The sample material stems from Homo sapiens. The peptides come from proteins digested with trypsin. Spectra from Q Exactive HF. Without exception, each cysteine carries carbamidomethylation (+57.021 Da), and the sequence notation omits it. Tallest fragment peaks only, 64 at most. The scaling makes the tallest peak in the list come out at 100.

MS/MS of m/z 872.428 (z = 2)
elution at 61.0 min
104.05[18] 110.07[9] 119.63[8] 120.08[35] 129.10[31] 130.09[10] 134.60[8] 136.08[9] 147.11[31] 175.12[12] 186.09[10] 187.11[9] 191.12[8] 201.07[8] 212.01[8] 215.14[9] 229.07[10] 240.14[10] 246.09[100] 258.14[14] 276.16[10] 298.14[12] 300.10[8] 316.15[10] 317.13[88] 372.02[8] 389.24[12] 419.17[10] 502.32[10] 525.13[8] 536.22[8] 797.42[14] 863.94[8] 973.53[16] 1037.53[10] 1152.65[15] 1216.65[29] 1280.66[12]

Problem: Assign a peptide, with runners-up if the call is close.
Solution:
  MNAFSGVM[Oxidation]M[Oxidation]LQLLEK, near certain, 99%

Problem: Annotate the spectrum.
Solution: 147.11: y1 | 276.16: y2 | 389.24: y3 | 502.32: y4 | 1037.53: y8 | 1280.66: y11 | 246.09: b2 | 317.13: b3 | 129.10: y1-H2O | 130.09: y1-NH3 | 258.14: y2-H2O | 1216.65: y11-CH4SO | 229.07: b2-NH3 | 300.10: b3-NH3 | 186.09: internal NA | 536.22: internal M[Oxidation]M[Oxidation]LQ | 104.05: imm M | 120.08: imm F

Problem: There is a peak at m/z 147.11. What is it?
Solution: m/z 147.11 is assigned as y1, that is, the last residue (K), charge 1+.

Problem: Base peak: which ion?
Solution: m/z 246.09 corresponds to b2, i.e. the first 2 residues (MN), charge 1+.

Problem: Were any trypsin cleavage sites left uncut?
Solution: The peptide contains none.